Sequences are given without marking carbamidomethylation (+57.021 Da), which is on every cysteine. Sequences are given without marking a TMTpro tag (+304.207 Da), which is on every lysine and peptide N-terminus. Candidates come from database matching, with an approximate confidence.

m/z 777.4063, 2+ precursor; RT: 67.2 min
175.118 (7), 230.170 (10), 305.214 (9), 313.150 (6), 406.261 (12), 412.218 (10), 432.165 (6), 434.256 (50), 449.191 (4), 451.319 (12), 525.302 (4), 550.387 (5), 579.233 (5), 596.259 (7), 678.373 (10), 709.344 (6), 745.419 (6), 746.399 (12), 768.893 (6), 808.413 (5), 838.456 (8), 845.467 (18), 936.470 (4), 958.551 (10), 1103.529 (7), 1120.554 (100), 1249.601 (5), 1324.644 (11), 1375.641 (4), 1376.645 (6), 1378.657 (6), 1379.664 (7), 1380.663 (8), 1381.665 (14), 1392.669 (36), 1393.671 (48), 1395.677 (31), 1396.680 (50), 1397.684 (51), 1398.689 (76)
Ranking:
  EPSQVIFCNR	99%
Molecular formula: C61[13C]7H109N17[15N]2O20S | Monoisotopic mass: 1552.7993 Da | Precursor error: -0.8 ppm | Intensity explained: 42% | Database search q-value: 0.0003 | From protein: von Hippel-Lindau disease tumor suppressor (VHL, P40337) | Residues: 70-79
Explained peaks: 175.118 (y1), 305.214 (intact tag), 313.150 (internal PSQ), 406.261 (a1), 412.218 (internal PSQV), 432.165 (y3-NH3), 434.256 (b1), 449.191 (y3), 525.302 (internal PSQVI), 579.233 (y4-NH3), 596.259 (y4), 709.344 (y5), 746.399 (b4), 768.893 (precursor-NH3^2), 808.413 (y6), 845.467 (b5), 936.470 (y7), 958.551 (b6), 1103.529 (y9-NH3), 1120.554 (y9)

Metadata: The sample was taken from Homo sapiens. Recorded for this sample: strain: GSC456; material: glioblastoma stem cells; health: glioblastoma; fraction: 04. Enzymatic digestion was performed using trypsin. Tandem mass spectra were obtained on Orbitrap Fusion Lumos by means of HCD fragmentation.